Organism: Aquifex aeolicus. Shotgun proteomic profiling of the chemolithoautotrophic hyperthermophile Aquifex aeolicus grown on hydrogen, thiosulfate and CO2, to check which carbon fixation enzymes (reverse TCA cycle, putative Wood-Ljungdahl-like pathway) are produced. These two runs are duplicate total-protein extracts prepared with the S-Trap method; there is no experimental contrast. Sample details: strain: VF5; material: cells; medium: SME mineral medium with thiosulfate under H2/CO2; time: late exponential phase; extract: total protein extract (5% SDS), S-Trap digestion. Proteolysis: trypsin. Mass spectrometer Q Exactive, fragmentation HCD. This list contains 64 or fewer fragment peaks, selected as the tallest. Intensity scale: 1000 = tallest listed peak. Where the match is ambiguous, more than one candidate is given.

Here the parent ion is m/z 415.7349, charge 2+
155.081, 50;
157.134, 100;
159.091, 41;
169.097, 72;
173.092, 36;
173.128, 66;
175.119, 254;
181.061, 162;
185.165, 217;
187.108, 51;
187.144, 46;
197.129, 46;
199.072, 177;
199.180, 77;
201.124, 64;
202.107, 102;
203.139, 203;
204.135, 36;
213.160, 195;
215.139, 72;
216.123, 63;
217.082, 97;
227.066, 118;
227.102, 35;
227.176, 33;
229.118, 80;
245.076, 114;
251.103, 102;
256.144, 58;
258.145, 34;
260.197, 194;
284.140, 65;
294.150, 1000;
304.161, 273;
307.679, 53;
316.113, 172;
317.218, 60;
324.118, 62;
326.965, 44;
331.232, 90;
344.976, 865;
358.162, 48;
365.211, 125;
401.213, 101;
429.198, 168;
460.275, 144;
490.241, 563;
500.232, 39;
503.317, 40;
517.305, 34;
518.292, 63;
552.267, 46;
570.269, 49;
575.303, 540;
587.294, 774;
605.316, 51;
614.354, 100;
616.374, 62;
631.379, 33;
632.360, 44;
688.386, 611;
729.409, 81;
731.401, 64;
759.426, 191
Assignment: AAIDEALK
Certainty: 0.99
PTMs: none; Calculated monoisotopic mass: 829.4545 Da; Mass error: +0.9 ppm; Matched intensity: 19%; Bonds covered: 6 of 7; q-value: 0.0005; Protein's organism: Aquifex aeolicus; Precursor neutral mass: 829.455 Da
Annotated peaks: y2 260.197; y3 331.232; y4 460.275; b5 500.232; y5 575.303; y6 688.386; y7 759.426